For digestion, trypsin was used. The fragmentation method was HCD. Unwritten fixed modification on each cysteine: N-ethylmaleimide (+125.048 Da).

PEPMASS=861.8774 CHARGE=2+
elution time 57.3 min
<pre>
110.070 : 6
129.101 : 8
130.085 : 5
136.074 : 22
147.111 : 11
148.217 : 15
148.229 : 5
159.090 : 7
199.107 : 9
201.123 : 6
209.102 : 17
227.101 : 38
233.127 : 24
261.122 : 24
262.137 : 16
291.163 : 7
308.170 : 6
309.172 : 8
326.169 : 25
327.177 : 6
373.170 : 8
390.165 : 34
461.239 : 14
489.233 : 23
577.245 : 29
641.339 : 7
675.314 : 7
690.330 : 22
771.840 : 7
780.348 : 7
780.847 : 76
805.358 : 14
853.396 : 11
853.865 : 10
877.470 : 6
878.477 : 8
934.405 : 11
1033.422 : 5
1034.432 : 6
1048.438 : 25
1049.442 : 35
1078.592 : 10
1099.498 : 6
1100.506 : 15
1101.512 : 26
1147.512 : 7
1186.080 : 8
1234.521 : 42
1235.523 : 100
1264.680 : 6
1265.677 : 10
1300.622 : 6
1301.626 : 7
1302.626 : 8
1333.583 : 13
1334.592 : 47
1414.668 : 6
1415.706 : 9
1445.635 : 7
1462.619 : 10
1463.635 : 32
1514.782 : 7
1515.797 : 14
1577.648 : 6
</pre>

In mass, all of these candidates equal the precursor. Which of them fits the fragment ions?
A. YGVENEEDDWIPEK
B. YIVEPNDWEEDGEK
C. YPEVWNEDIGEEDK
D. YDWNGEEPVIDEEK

Final answer: C, YPEVWNEDIGEEDK.

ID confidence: 99%
Identified fragments: y_1-H2O (129.101), y_1-NH3 (130.085), Y immonium (136.074), y_1 (147.111), W immonium (159.090), a_2 (233.127), b_2 (261.122), y_2 (262.137), internal PEV (326.169), y_3-H2O (373.170), b_3 (390.165), a_4 (461.239), b_4 (489.233), y_5 (577.245), b_5 (675.314), y_6 (690.330), y_13-NH3^2+ (771.840), y_13^2+ (780.348), y_7 (805.358), y_8 (934.405), b_8 (1033.422), b_8 M+1 (1034.432), y_9 (1048.438), y_10 (1234.521), y_11 (1333.583), y_12 (1462.619)